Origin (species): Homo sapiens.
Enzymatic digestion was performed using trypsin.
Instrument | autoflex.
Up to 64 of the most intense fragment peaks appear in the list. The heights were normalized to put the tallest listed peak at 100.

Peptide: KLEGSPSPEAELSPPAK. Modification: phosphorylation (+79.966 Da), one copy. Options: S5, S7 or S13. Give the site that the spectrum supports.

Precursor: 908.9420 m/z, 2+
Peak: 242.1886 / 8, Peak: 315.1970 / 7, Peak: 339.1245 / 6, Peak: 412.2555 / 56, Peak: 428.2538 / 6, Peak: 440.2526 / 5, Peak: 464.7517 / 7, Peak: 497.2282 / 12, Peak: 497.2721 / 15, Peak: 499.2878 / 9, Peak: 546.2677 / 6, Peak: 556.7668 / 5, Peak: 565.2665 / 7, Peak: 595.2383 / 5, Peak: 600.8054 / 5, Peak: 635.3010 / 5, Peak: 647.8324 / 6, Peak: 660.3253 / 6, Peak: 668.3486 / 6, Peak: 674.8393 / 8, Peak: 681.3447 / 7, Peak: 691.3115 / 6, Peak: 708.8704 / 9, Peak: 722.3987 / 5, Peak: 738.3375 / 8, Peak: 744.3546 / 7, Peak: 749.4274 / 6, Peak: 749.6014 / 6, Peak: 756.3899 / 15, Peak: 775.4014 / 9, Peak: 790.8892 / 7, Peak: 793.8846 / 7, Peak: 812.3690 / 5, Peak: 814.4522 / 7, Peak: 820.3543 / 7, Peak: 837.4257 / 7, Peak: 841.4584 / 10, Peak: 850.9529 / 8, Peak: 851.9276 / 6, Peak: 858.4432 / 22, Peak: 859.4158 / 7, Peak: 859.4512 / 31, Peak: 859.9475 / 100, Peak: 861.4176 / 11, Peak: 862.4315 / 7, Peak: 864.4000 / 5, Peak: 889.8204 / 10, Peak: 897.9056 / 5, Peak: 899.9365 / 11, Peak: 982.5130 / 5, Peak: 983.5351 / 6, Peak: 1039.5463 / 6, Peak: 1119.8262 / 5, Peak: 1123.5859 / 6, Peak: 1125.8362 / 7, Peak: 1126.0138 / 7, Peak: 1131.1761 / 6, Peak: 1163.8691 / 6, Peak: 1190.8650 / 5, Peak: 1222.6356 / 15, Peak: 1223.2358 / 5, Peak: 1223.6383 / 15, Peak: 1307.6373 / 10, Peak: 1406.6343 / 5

When tested against b5 at 595.2383 and y12 at 1222.6356, the placement at S5 holds and the placement at S7 does not. Ion evidence (y5 at 499.2878, b5 at 595.2383 and y12 at 1222.6356) fits S5, not S13. S5 is the modified position, so the peptide reads KLEGS[Phospho]PSPEAELSPPAK.

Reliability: 99%
Marked peaks: b2 = 242.1886; y3 = 315.1970; y4 = 412.2555; b4 = 428.2538; b5-H3PO4 = 497.2721; y5 = 499.2878; b5 = 595.2383; y14-H3PO4++ = 674.8393; b7-H3PO4 = 681.3447; precursor-H3PO4++ = 859.9475; precursor-H2O++ = 899.9365; y12 = 1222.6356; y12 iso1 = 1223.6383; b13-H3PO4 = 1307.6373